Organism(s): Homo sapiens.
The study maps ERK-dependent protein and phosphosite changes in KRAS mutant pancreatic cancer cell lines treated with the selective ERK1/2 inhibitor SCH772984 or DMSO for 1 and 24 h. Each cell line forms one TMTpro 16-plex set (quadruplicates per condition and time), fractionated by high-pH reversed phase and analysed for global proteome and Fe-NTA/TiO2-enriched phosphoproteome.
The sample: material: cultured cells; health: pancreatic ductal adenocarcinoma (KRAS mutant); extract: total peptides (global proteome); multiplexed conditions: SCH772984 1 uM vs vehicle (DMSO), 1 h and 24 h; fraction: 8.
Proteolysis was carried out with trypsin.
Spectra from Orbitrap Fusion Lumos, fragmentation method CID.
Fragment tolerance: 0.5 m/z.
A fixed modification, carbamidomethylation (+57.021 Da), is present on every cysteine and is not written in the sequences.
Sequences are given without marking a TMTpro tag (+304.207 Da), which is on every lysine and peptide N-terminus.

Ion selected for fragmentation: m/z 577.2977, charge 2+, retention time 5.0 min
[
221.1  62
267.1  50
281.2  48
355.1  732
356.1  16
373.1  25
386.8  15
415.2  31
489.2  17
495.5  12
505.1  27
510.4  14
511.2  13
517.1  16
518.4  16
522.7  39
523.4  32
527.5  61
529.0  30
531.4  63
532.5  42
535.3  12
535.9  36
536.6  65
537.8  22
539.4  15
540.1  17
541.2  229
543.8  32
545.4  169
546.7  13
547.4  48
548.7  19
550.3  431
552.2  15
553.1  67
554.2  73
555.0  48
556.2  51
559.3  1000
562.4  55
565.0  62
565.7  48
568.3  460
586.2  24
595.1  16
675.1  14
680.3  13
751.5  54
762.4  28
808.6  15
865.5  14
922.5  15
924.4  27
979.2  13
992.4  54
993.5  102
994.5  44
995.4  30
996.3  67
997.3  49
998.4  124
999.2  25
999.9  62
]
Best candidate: SSGSGAGGGGR [0.90]
Modified residues: only the fixed ones
Molecular formula: C38[13C]7H77N15[15N]2O18
Monoisotopic mass: 1152.5808 Da
Precursor mass error: +0.0 ppm
Matched intensity: 12%
Bonds covered: 3 of 10
Species: Homo sapiens
Stretches of unproven order: S2-S4, G5-A6, G7-R11
Matched peaks:
[
221.1  62 none
267.1  50 none
281.2  48 none
355.1  732 none
356.1  16 none
373.1  25 none
386.8  15 none
415.2  31 none
489.2  17 none
495.5  12 none
505.1  27 none
510.4  14 none
511.2  13 none
517.1  16 none
518.4  16 none
522.7  39 none
523.4  32 none
527.5  61 none
529.0  30 none
531.4  63 y7
532.5  42 none
535.3  12 none
535.9  36 none
536.6  65 none
537.8  22 none
539.4  15 none
540.1  17 none
541.2  229 none
543.8  32 none
545.4  169 none
546.7  13 none
547.4  48 none
548.7  19 none
550.3  431 none
552.2  15 none
553.1  67 none
554.2  73 none
555.0  48 none
556.2  51 none
559.3  1000 none
562.4  55 none
565.0  62 none
565.7  48 none
568.3  460 precursor-18(2+)
586.2  24 none
595.1  16 none
675.1  14 none
680.3  13 none
751.5  54 b6
762.4  28 y10
808.6  15 none
865.5  14 none
922.5  15 none
924.4  27 none
979.2  13 none
992.4  54 none
993.5  102 none
994.5  44 none
995.4  30 none
996.3  67 none
997.3  49 none
998.4  124 none
999.2  25 none
999.9  62 none
]